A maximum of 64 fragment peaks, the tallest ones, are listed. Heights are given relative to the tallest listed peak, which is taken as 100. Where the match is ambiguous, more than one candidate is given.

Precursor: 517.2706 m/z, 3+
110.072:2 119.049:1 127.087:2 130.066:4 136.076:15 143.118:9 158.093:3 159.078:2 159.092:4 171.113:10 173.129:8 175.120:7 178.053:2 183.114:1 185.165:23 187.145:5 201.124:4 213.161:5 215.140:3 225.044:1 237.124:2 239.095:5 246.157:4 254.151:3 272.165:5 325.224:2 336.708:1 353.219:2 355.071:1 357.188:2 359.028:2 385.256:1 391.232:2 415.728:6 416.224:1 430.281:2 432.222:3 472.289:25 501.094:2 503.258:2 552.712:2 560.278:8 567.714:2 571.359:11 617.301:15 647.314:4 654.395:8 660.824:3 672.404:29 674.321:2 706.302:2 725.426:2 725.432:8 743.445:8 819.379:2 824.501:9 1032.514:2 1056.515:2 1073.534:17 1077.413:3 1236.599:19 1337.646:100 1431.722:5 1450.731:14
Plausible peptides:
- VITYGADRDEALAR | 99%
Monoisotopic mass: 1548.7896 Da; Mass error: +0.2 ppm; Cleavages seen: 8 of 13; Residues the ladder does not order: G5-D7, R8-E10, A11-L12
Peak labels:
1337.646 y12
185.165 a2
1236.599 y11
1073.534 y10
136.076 Imm-Y
1450.731 y13
175.120 y1
415.728 y7^2+
187.145 internal IT-CO
213.161 b2
246.157 y2
215.140 internal IT
158.093 y1-NH3
1056.515 y10-NH3
430.281 y4

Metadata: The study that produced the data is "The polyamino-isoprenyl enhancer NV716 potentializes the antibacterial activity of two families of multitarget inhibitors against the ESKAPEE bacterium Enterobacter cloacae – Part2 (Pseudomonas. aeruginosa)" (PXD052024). Sampled organism(s): Pseudomonas aeruginosa BWHPSA046. Target proteins of the cyclophostin/cyclipostin analog inhibitor probe CyC32yne were captured from a total lysate of Pseudomonas aeruginosa PAO1 by click-chemistry activity-based protein profiling. Probe-treated lysate was compared with a DMSO control lysate by label-free proteomics. Recorded for this sample: strain: PAO1; material: total cell lysate; extract: streptavidin enrichment of desthiobiotin-clicked proteins. The digestion used trypsin. Spectra from Q Exactive Plus. Note that fragments of known charge are reported as if singly charged.